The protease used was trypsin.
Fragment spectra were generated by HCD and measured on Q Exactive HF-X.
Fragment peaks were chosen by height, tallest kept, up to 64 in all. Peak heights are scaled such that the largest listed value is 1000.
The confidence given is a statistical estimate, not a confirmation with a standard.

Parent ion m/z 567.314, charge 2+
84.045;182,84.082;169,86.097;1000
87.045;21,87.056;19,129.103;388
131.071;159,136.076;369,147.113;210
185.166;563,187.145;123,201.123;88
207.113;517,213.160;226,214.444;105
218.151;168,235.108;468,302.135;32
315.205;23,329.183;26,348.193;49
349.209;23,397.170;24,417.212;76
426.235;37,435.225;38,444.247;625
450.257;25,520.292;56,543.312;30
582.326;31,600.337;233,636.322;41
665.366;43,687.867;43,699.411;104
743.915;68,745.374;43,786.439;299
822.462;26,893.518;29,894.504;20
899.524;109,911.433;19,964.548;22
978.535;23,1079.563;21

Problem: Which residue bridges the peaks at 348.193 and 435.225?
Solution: With a residue mass of 87.032, serine (S) matches the gap of 87.032.

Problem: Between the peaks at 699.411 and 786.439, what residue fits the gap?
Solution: The interval measures 87.028 and matches serine (S), residue mass 87.032.

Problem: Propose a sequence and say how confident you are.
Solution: AYISVGVPEAK (prob. 99%)

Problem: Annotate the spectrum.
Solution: 84.045 (E-H2O immonium), 84.082 (K-NH3 immonium), 86.097 (L/I immonium), 129.103 (y_1-H2O+), 136.076 (Y immonium), 147.113 (y_1+), 201.123 (y_2-NH3+), 207.113 (a_2+), 218.151 (y_2+), 235.108 (b_2+), 329.183 (y_3-H2O+), 348.193 (b_3+), 417.212 (b_4-H2O+), 426.235 (y_4-H2O+), 435.225 (b_4+), 444.247 (y_4+), 543.312 (y_5+), 582.326 (y_6-H2O+), 600.337 (y_6+), 699.411 (y_7+), 786.439 (y_8+), 899.524 (y_9+)

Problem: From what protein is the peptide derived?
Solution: phosphatidate phosphatase (PF3D7_0303200, O77317), residues 1081 to 1091.

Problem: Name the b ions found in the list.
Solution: b2, b3 and b4.

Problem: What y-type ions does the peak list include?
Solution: y1, y2, y4, y5, y6, y7, y8 and y9.

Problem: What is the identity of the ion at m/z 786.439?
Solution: It is y_8+ at m/z 786.439: the last 8 residues (SVGVPEAK), charge 1+.